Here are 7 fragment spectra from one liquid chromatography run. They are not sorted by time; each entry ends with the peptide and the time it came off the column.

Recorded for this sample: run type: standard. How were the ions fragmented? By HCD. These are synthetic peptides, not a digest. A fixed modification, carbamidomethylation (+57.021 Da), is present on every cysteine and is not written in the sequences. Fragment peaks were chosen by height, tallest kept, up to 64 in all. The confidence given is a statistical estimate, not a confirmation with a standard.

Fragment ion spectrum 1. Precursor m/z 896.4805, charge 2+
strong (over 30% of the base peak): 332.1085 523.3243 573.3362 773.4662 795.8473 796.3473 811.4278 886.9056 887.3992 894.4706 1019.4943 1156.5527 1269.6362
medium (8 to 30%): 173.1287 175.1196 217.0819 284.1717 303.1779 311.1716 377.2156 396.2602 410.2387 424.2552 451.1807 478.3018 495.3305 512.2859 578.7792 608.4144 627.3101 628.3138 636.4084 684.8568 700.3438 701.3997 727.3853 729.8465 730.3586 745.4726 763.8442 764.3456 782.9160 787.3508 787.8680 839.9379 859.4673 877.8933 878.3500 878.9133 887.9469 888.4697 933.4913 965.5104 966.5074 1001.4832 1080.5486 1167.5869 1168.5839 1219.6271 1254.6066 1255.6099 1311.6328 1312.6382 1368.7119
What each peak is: 175.1196 = y(1) +R, 377.2156 = y(3) +TT, 573.3362 = y(5) +PV, 701.3997 = y(6) +Q, 859.4673 = y(8) +SA, 1019.4943 = y(9) +C, 1156.5527 = y(10) +H, 578.7792 = y(10)++, 1269.6362 = y(11) +L, 1368.7119 = y(12) +V, 684.8568 = y(12)++, 782.9160 = y(14)++ +PV, 811.4278 = y(15)++ +G, 839.9379 = y(16)++ +G, 424.2552 = b(5), 523.3243 = b(6) +V, 636.4084 = b(7) +L, 773.4662 = b(8) +H, 933.4913 = b(9) +C, 1219.6271 = b(12) +SAQ, 1001.4832 = y(9)-H2O, 396.2602 = a(5), 495.3305 = a(6), 608.4144 = a(7), 745.4726 = a(8), 311.1716 = internal-GGPV
Putative peptide: LGGPVVLHCSAQPVTTR (99%)
Likely also present: TDDFGSSNAPAVDLDHK/2 at m/z 894.91, with 217.0819 = b(2), 284.1717 = y(2), 332.1085 = b(3), 512.2859 = y(4), 627.3101 = y(5), 894.4706 = y(8), 965.5104 = y(9)
Retention time: 29.0 min

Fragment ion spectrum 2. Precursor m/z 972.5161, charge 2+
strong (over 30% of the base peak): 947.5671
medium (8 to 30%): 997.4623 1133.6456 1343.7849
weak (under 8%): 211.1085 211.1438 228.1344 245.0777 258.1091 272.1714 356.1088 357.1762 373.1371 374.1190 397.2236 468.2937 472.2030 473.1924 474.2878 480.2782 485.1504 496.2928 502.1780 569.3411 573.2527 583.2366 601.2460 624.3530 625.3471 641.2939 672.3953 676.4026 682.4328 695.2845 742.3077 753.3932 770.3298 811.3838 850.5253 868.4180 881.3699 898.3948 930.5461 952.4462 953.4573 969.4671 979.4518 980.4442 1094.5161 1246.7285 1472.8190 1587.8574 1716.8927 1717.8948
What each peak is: 272.1714 = y(2) +PR, 468.2937 = y(4) +PV, 569.3411 = y(5) +T, 947.5671 = y(9), 474.2878 = y(9)++, 1133.6456 = y(10) +W, 1246.7285 = y(11) +L, 1343.7849 = y(12) +P, 672.3953 = y(12)++, 1472.8190 = y(13) +E, 1587.8574 = y(14) +D, 1716.8927 = y(15) +E, 228.1344 = b(2) +VQ, 357.1762 = b(3) +E, 472.2030 = b(4) +D, 601.2460 = b(5) +E, 811.3838 = b(7) +PL, 997.4623 = b(8) +W, 1094.5161 = b(9) +P, 930.5461 = y(9)-NH3, 211.1085 = b(2)-NH3, 583.2366 = b(5)-H2O, 979.4518 = b(8)-H2O, 980.4442 = b(8)-NH3, 573.2527 = a(5), 969.4671 = a(8), 211.1438 = internal-PL, 245.0777 = internal-ED, 258.1091 = internal-QE, 356.1088 = internal-EDE-H2O, 373.1371 = internal-QED, 374.1190 = internal-EDE, 397.2236 = internal-PLW, 480.2782 = internal-PPALT, 502.1780 = internal-QEDE, 1717.8948 = y(15) M+1
Putative peptide: VQEDEPLWPPALTPVPR (99%)
Retention time: 50.2 min

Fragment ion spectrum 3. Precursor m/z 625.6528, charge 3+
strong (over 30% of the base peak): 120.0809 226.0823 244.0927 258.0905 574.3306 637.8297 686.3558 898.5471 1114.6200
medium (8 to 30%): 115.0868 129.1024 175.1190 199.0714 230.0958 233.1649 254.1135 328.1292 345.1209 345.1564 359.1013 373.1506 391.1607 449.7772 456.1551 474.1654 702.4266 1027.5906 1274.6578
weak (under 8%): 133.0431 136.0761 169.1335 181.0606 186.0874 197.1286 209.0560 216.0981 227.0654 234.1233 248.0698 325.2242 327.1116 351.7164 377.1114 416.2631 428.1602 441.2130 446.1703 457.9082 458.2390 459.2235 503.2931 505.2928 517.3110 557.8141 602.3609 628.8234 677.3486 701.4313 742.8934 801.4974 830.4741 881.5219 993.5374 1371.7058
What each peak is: 175.1190 = y(1) +R, 416.2631 = y(4) +GAL, 517.3110 = y(5) +T, 574.3306 = y(6) +G, 702.4266 = y(7) +K, 351.7164 = y(7)++, 801.4974 = y(8) +V, 898.5471 = y(9) +P, 449.7772 = y(9)++, 1027.5906 = y(10) +E, 1114.6200 = y(11) +S, 557.8141 = y(11)++, 1274.6578 = y(12) +C, 637.8297 = y(12)++, 1371.7058 = y(13) +P, 686.3558 = y(13)++, 742.8934 = y(14)++ +I, 244.0927 = b(2) +EN, 391.1607 = b(3) +F, 881.5219 = y(9)-NH3, 505.2928 = y(10)-H2O++, 628.8234 = y(12)-H2O++, 677.3486 = y(13)-H2O++, 226.0823 = b(2)-H2O, 227.0654 = b(2)-NH3, 373.1506 = b(3)-H2O, 216.0981 = a(2), 169.1335 = internal-PV-CO, 197.1286 = internal-PV, 230.0958 = internal-PC-CO, 248.0698 = internal-CS, 258.0905 = internal-PC, 325.2242 = internal-PVK, 327.1116 = internal-PCS-H2O, 345.1209 = internal-PCS, 359.1013 = internal-CSE-H2O, 377.1114 = internal-CSE, 474.1654 = internal-PCSE, 120.0809 = imm(F), 133.0431 = imm(C(cam))
Putative peptide: ENFIPCSEPVKGTGALR (99%)
Retention time: 32.6 min

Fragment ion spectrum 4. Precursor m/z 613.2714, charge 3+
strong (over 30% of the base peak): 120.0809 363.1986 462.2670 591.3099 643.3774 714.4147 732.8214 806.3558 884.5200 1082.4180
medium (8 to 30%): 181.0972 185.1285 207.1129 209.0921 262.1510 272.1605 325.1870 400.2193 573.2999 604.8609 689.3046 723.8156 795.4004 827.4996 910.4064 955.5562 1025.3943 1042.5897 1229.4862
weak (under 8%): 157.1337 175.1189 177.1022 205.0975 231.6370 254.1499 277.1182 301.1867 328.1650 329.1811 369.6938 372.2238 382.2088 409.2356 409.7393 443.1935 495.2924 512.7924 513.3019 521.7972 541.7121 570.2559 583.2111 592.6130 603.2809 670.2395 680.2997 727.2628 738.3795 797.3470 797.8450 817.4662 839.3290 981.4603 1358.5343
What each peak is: 175.1189 = y(1) +R, 262.1510 = y(2) +S, 363.1986 = y(3) +T, 462.2670 = y(4) +V, 231.6370 = y(4)++, 591.3099 = y(5) +E, 738.3795 = y(6) +F, 369.6938 = y(6)++, 795.4004 = y(7) +G, 981.4603 = y(9) +AD, 603.2809 = y(11)++ +HS, 689.3046 = y(13)++ +GD, 732.8214 = y(14)++ +S, 806.3558 = y(15)++ +F, 570.2559 = y(16)+++ +P, 573.2999 = y(5)-H2O, 680.2997 = y(13)-H2O++, 723.8156 = y(14)-H2O++, 797.3470 = y(15)-H2O++, 797.8450 = y(15)-NH3++, 209.0921 = b(2)-H2O, 443.1935 = b(4)-H2O, 839.3290 = b(8)-H2O, 1025.3943 = b(10)-H2O, 1082.4180 = b(11)-H2O, 541.7121 = b(11)-H2O++, 1229.4862 = b(12)-H2O, 1358.5343 = b(13)-H2O, 177.1022 = internal-GF-CO, 205.0975 = internal-GF, 277.1182 = internal-FE, 120.0809 = imm(F)
Putative peptide: EPFSGDHSADGFEVTSR (99%)
Retention time: 30.3 min

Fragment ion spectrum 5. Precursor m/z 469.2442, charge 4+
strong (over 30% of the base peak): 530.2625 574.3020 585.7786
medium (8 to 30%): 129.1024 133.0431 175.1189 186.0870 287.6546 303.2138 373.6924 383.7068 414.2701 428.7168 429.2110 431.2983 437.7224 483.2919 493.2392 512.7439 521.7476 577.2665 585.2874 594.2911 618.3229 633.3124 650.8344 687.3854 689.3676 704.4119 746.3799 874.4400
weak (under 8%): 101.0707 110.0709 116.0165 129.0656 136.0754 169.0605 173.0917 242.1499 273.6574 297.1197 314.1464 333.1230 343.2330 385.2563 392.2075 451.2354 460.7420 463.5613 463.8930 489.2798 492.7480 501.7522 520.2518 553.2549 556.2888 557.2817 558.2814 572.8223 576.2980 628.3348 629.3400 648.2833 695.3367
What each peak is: 175.1189 = y(1) +R, 303.2138 = y(2) +K, 489.2798 = y(4) +AD, 618.3229 = y(5) +E, 746.3799 = y(7) +GA, 373.6924 = y(7)++, 874.4400 = y(8) +Q, 437.7224 = y(8)++, 501.7522 = y(9)++ +Q, 530.2625 = y(10)++ +G, 594.2911 = y(11)++ +Q, 650.8344 = y(12)++ +L, 343.2330 = b(3) +KLT, 414.2701 = b(4) +A, 574.3020 = b(5) +C, 287.6546 = b(5)++, 687.3854 = b(6) +L, 428.7168 = y(8)-H2O++, 429.2110 = y(8)-NH3++, 492.7480 = y(9)-H2O++, 493.2392 = y(9)-NH3++, 521.7476 = y(10)-NH3++, 585.2874 = y(11)-H2O++, 585.7786 = y(11)-NH3++, 556.2888 = b(5)-H2O, 129.0656 = internal-GA, 173.0917 = internal-TA, 186.0870 = internal-QG, 242.1499 = internal-LQ, 314.1464 = internal-QGQ, 333.1230 = internal-TAC, 101.0707 = imm(Q), 133.0431 = imm(C(cam))
Putative peptide: KLTACLQGQQGAEADKR (99%)
Retention time: 18.2 min

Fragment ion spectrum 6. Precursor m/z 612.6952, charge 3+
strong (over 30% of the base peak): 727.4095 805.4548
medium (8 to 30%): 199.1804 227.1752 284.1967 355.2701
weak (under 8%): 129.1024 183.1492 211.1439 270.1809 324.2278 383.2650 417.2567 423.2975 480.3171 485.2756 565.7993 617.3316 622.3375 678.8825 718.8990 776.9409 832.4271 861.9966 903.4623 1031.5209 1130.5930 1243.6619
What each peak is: 417.2567 = y(3) +KNR, 617.3316 = y(5) +AE, 832.4271 = y(7) +SQ, 903.4623 = y(8) +A, 1031.5209 = y(9) +Q, 1130.5930 = y(10) +V, 565.7993 = y(10)++, 622.3375 = y(11)++ +I, 678.8825 = y(12)++ +I, 727.4095 = y(13)++ +P, 776.9409 = y(14)++ +V, 805.4548 = y(15)++ +G, 861.9966 = y(16)++ +L, 227.1752 = b(2) +LL, 284.1967 = b(3) +G, 383.2650 = b(4) +V, 480.3171 = b(5) +P, 718.8990 = y(13)-NH3++, 199.1804 = a(2), 355.2701 = a(4), 183.1492 = internal-PI-CO, 211.1439 = internal-PI, 270.1809 = internal-LGV, 324.2278 = internal-PII, 423.2975 = internal-VPII
Putative peptide: LLGVPIIVQASQAEKNR (99%)
Retention time: 43.6 min

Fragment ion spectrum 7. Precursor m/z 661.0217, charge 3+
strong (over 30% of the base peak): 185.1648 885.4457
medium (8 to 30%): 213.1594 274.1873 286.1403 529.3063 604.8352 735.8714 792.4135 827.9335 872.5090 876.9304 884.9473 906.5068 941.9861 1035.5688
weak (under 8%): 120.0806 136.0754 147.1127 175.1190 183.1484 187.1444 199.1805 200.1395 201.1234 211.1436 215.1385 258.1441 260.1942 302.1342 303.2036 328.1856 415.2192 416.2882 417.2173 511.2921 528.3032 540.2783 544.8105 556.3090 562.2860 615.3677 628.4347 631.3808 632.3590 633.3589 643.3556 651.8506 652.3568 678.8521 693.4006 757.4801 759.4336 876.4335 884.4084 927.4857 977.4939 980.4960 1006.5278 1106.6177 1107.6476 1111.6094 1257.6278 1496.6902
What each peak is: 175.1190 = y(1) +R, 274.1873 = y(2) +V, 1006.5278 = y(8), 1257.6278 = y(10) +NH, 678.8521 = y(11)++ +V, 735.8714 = y(12)++ +N, 792.4135 = y(13)++ +I, 827.9335 = y(14)++ +A, 884.9473 = y(15)++ +N, 213.1594 = b(2) +VI, 876.4335 = y(15)-NH3++, 185.1648 = a(2), 328.1856 = internal-LDV, 120.0806 = imm(F)
Putative peptide: VINAINVNHEFDLLDVR (99%)
Retention time: 48.7 min